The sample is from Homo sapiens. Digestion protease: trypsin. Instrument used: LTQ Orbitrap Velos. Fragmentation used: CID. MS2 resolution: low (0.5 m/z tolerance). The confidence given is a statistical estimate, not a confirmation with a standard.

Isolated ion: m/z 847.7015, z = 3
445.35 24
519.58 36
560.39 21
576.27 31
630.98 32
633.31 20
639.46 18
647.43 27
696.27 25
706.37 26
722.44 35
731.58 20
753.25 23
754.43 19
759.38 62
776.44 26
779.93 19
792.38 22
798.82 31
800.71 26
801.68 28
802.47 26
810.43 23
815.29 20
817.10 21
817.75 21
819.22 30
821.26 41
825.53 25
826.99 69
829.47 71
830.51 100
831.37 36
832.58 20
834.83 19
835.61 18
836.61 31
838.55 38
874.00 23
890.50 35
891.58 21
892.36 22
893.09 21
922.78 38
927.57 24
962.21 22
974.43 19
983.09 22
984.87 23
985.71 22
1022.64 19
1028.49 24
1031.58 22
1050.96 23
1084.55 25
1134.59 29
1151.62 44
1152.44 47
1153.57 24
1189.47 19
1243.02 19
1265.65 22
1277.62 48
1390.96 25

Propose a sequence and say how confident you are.
KTGDEEVNQEFINM(ox)NESDAHAF - high, 99%

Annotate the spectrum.
y4 = 445.35 | y9++ = 519.58 | y5 = 560.39 | y10++ = 576.27 | b11++ = 639.46 | y6 = 647.43 | b12++ = 696.27 | y12++ = 706.37 | b13++ = 753.25 | b7 = 759.38 | y7 = 776.44 | y14++ = 834.83 | y8 = 890.50 | y8 isotope = 891.58 | b19++ = 1084.55 | y10 = 1151.62 | b11 = 1277.62

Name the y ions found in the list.
y4, y5, y6, y7, y8, y9, y10, y12 and y14.

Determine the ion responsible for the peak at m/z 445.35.
Peak at m/z 445.35, assigned y4: the last 4 residues (AHAF), charge 1+.

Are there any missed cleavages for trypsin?
Yes, 1; the enzyme did not cut after K1.